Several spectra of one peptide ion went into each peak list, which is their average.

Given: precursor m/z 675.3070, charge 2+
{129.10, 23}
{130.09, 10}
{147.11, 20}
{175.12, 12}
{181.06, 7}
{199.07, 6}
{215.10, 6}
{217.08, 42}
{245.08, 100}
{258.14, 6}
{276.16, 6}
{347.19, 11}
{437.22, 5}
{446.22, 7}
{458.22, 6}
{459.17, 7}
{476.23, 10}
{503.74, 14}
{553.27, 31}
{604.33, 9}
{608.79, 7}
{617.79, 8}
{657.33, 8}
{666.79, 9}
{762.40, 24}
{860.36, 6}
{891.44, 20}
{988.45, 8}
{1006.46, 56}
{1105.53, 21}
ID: DEVDESAKEAEK (secure, 99%)
Modified residues: none; Molecular formula: C54H88N14O26; Theoretical neutral mass: 1348.5994 Da; Share of listed intensity explained: 92%; Bond coverage: 10 of 11; Taxon: Escherichia coli; Order not shown by the fragments: S6-A7
Fragment matches:
b2	245.08
y9	1006.46
a2	217.08
y10^2	553.27
y7	762.40
y1-H2O	129.10
y10	1105.53
y1	147.11
y8	891.44
y9^2	503.74
y3	347.19
y1-NH3	130.09
y4	476.23
precursor-NH3^2	666.79
y5	604.33
y9-H2O	988.45
y11^2	617.79
b4	459.17
y11-H2O^2	608.79
y8^2	446.22
internal VD	215.10
y2-H2O	258.14
y4-H2O	458.22
y2	276.16
y8-H2O^2	437.22

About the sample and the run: Organism: Escherichia coli. Fragmentation = HCD.